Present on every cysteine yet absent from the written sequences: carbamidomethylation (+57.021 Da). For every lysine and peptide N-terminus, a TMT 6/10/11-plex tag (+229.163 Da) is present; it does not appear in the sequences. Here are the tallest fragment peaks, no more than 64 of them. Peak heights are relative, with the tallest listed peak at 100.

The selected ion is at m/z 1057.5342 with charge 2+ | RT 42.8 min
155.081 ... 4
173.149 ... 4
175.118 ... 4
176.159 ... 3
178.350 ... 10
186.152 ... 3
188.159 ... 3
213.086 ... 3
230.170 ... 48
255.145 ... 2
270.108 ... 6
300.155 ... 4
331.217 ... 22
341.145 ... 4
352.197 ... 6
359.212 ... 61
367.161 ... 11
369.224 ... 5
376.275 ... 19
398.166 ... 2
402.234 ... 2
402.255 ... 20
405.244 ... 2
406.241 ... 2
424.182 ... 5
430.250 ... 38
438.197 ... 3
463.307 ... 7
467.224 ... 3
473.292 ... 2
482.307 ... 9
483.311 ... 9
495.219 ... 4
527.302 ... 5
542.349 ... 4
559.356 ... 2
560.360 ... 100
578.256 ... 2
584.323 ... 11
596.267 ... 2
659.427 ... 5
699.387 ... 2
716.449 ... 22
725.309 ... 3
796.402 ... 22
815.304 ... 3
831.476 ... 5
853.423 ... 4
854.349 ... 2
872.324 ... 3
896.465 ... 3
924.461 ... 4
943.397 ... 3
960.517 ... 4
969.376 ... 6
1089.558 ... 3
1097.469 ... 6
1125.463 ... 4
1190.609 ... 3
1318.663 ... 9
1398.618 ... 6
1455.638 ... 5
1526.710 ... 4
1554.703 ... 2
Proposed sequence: EAPGPN(+0.98)GATEEDGVPSK 98%
Modifications: deamidation on N6 | Source protein: Choline-phosphate cytidylyltransferase A (PCYT1A, P49585) | Organism: Homo sapiens | Neutral mass: 2113.054 Da
Interpreted peaks:
155.08	int PG
213.09	int PN(+0.98)
230.17	tag ion
270.11	int GPN(+0.98)
331.22	a1
341.15	int PN(+0.98)GA
359.21	b1
367.16	int PGPN(+0.98)
376.28	y1
402.26	a2
424.18	int PGPN(+0.98)G
430.25	b2
463.31	y2
495.22	int PGPN(+0.98)GA
527.30	b3
542.35	y3-H2O
560.36	y3
584.32	b4
659.43	y4
716.45	y5
796.40	b6
831.48	y6
853.42	b7
896.47	a8
924.46	b8
960.52	y7
1089.56	y8
1190.61	y9
1318.66	y11
1398.62	b12
1455.64	b13
1526.71	a14
1554.70	b14

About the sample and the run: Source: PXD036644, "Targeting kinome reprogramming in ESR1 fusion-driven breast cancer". Species listed for the study: Homo sapiens and Mus musculus. Experimental condition: material: patient-derived xenograft tumor; clinical group: ER-positive breast cancer; fraction: 04. Enzyme: trypsin. Instrument used: LTQ Orbitrap. Fragmentation used: HCD.